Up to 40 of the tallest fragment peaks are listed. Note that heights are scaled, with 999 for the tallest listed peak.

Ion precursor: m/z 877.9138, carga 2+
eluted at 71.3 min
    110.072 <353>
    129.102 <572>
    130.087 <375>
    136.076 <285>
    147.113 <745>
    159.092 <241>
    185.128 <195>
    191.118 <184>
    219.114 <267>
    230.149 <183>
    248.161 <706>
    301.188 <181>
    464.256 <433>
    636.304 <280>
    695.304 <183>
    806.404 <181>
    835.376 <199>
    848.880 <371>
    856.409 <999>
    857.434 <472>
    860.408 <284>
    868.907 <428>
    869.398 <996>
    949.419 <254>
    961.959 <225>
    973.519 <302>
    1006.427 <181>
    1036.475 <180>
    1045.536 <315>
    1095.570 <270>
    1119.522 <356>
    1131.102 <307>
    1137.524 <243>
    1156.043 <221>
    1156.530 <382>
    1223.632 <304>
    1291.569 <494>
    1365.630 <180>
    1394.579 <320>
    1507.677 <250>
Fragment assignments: 129.102 (y1-H2O), 130.087 (y1-NH3), 147.113 (y1), 230.149 (y2-H2O), 248.161 (y2), 464.256 (y4), 636.304 (y6), 806.404 (y8), 835.376 (b7), 868.907 (precursor-H2O++), 869.398 (precursor-NH3++), 949.419 (b8), 1006.427 (b9), 1119.522 (b10), 1291.569 (b12), 1394.579 (b13), 1507.677 (b14)
Interpretation: (carb)-GSSQREFNGLGDCLTK
Conf.: 0.60
Observed mass: 1753.813 Da

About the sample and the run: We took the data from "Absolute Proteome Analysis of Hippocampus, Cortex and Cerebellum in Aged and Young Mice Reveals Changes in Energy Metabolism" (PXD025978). Material from Mus musculus was analysed. Conditions of this sample: strain: C57BL/10J; extract: SDS lysate, MED FASP LysC and trypsin digest. The digesting enzyme was trypsin. Acquisition: HCD on Q Exactive HF.